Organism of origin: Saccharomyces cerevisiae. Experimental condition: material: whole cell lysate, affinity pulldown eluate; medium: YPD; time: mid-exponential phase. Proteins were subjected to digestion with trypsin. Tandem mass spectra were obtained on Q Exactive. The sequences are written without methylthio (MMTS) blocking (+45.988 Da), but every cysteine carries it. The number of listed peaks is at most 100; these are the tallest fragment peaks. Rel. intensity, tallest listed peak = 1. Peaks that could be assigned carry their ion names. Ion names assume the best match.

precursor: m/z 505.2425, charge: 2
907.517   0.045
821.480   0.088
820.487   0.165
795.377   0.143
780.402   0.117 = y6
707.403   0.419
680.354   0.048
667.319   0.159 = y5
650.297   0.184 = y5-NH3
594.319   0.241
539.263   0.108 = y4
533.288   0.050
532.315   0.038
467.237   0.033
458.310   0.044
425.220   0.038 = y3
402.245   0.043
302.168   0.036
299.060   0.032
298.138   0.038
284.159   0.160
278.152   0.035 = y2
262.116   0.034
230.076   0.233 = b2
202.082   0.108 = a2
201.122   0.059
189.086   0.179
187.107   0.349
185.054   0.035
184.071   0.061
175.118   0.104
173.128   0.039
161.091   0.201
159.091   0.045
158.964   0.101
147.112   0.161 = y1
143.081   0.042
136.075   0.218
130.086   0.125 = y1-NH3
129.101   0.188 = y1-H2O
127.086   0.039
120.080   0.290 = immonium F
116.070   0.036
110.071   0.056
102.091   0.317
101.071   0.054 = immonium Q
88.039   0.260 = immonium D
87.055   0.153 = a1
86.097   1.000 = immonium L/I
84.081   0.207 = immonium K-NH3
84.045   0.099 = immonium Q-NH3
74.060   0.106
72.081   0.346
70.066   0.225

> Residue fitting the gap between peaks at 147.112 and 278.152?
It works out to 131.040, which fits methionine (M) (residue mass 131.040).

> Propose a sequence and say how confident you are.
NDLQNFMK - 0.99

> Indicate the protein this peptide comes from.
Ribosome biogenesis protein MAK21 (MAK21, Q12176), residues 99 to 106.

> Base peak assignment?
The signal at m/z 86.097 corresponds to immonium L/I, namely the immonium ion of leucine or isoleucine.